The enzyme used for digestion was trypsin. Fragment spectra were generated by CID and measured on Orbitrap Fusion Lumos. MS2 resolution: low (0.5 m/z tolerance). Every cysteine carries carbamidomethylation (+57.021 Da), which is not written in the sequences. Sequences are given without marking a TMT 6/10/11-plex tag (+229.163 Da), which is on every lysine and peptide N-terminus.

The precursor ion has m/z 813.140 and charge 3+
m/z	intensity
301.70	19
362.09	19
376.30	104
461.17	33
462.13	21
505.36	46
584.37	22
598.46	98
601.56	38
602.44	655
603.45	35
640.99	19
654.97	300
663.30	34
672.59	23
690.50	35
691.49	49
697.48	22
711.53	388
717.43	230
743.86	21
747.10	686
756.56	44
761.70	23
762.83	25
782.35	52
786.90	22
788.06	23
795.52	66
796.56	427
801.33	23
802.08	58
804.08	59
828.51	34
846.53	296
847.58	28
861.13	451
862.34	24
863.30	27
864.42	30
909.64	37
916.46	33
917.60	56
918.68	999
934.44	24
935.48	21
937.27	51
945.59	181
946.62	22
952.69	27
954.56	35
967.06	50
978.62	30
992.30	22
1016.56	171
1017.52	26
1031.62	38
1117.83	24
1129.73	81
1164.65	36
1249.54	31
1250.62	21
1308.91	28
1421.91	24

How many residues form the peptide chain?
Peptide length = 18 residues.

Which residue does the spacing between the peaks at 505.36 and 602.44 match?
The gap comes to 97.08. The residue that fits is proline (P), residue mass 97.05.

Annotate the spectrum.
918.68 [b15^2], 747.10 [b12^2], 602.44 [y3], 861.13 [b14^2], 796.56 [b13^2], 711.53 [b11^2], 654.97 [b10^2], 846.53 [y5], 717.43 [y4], 945.59 [y6], 1016.56 [y7], 376.30 [y1], 598.46 [b9^2], 1129.73 [y8], 967.06 [b16^2], 505.36 [y2], 756.56 [b4], 1031.62 [b17^2], 603.45 [y3+i], 828.51 [y5-H2O], 1308.91 [b10], 847.58 [y5+i], 1017.52 [y7+i], 1421.91 [b11], 946.62 [y6+i], 584.37 [y3-H2O]

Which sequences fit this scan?
REQIPAGTLLLAVEDPEK
How sure: 99%
Next best: -